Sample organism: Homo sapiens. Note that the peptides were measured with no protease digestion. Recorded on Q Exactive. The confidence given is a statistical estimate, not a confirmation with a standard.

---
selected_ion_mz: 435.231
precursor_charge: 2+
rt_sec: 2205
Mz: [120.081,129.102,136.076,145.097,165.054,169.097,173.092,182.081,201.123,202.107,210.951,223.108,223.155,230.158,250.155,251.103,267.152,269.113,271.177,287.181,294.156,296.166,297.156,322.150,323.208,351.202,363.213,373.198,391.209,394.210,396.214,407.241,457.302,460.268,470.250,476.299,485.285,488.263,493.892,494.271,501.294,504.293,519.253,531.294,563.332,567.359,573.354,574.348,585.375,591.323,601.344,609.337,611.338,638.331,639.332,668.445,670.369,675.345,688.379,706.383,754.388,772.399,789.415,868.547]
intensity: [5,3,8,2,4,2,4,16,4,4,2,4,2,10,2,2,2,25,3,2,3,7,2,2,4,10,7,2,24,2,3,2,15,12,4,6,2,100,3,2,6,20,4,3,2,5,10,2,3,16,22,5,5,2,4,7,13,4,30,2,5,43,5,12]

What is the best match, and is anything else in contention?
PPGVHISY
Probability: 99%
Other candidates: none close

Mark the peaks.
182.081 (y1), 269.113 (y2), 519.253 (y4), 675.345 (y6), 772.399 (y7), 351.202 (b4), 488.263 (b5), 601.344 (b6), 688.379 (b7), 251.103 (y2-H2O), 754.388 (y7-H2O), 470.250 (b5-H2O), 670.369 (b7-H2O), 323.208 (a4), 460.268 (a5), 573.354 (a6), 201.123 (internal-IS), 294.156 (internal-GVH), 391.209 (internal-PGVH), 407.241 (internal-GVHI), 504.293 (internal-PGVHI), 591.323 (internal-PGVHIS), 136.076 (Imm-Y)